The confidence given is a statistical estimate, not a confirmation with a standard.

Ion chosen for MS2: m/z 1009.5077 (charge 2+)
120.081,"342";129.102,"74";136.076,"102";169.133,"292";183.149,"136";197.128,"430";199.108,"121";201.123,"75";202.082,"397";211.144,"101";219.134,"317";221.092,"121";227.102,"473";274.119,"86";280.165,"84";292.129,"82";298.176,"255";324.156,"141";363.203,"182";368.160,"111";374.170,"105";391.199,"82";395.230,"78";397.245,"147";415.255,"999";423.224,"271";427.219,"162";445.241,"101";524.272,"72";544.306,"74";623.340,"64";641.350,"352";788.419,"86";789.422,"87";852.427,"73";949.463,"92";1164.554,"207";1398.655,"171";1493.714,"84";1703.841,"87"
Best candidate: SNIPLTDISQFEEVSGGPK
P(correct): 90%
Mods: none | Elemental formula: C88H140N22O32 | Intensity explained: 21% | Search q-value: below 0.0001 | From protein: RE67757p (Ski6, Q8SYC8) | Neutral mass: 2017.001 Da | Order not shown by the fragments: S1-N2, P4-L5, T6-I8, S9-Q10, F11-E13, S15-K19
What each peak is: 202.082 is b2, 120.081 is immonium F, 1164.554 is y11, 445.241 is y5, 949.463 is y9, 1703.841 is y16, 1493.714 is y14, 544.306 is y6, 129.102 is y1-H2O, 852.427 is y16²⁺

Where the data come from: The sample analysed here came from Drosophila melanogaster. Digested with trypsin. Instrument: Q Exactive (fragmentation by HCD).